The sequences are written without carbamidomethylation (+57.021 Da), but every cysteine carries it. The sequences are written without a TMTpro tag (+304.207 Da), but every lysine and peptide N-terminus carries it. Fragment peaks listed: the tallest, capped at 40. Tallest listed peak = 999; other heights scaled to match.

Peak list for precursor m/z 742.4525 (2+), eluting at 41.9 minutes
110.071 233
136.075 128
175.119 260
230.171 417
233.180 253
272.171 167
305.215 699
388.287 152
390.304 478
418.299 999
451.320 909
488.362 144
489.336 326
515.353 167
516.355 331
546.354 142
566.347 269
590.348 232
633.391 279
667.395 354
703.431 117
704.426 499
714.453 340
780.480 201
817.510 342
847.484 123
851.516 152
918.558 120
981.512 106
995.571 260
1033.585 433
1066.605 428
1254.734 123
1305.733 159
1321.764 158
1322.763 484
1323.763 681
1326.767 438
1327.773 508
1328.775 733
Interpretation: LAGSALTDK, probability 0.99
Mods: only the fixed ones
Elemental formula: C53[13C]14H116N12[15N]4O20
Share of listed intensity explained: 52%
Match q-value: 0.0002
From protein: Rho guanine nucleotide exchange factor 12 (ARHGEF12, Q9NZN5)
Species: Homo sapiens
Precursor neutral mass: 1482.890 Da
Residues whose order the peaks leave open: none
Peaks accounted for:
110.071 233 unassigned
136.075 128 unassigned
175.119 260 unassigned
230.171 417 unassigned
233.180 253 unassigned
272.171 167 unassigned
305.215 699 cleaved tag
388.287 152 unassigned
390.304 478 a1
418.299 999 b1
451.320 909 y1
488.362 144 unassigned
489.336 326 b2
515.353 167 unassigned
516.355 331 unassigned
546.354 142 b3
566.347 269 y2
590.348 232 unassigned
633.391 279 b4
667.395 354 y3
703.431 117 unassigned
704.426 499 b5
714.453 340 unassigned
780.480 201 y4
817.510 342 b6
847.484 123 unassigned
851.516 152 y5
918.558 120 b7
981.512 106 unassigned
995.571 260 y7
1033.585 433 b8
1066.605 428 y8
1254.734 123 unassigned
1305.733 159 unassigned
1321.764 158 unassigned
1322.763 484 unassigned
1323.763 681 unassigned
1326.767 438 unassigned
1327.773 508 unassigned
1328.775 733 unassigned

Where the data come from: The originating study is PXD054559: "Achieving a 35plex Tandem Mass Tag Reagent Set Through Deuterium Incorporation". The sample was obtained from Homo sapiens. The sample: material: cells. Enzymatic digestion was performed using trypsin. The fragmentation method was HCD.